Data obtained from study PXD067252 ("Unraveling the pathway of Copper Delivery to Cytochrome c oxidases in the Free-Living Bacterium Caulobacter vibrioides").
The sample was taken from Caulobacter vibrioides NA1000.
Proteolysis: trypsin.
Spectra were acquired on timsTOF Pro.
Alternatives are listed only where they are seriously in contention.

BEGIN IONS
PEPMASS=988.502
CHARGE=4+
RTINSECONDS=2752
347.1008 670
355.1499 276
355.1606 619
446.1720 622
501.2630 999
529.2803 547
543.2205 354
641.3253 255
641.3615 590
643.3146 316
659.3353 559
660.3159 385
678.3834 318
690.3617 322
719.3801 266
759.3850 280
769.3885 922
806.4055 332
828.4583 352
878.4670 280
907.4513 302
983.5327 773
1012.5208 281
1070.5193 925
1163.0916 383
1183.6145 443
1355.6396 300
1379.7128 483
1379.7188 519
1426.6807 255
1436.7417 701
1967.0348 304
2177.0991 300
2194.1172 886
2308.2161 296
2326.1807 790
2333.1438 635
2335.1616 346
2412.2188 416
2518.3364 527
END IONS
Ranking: {"PFVPLSPSSAGGEEALSPMMPLPLVVAVLDSEDEKEGR": "60%"}
Precursor neutral mass: 3949.979 Da
Interpreted peaks: [(983.5327, "b10"), (641.3615, "b6"), (2412.2188, "y22"), (1163.0916, "y21^2"), (1355.6396, "b14"), (878.4670, "y16^2"), (1426.6807, "b15")]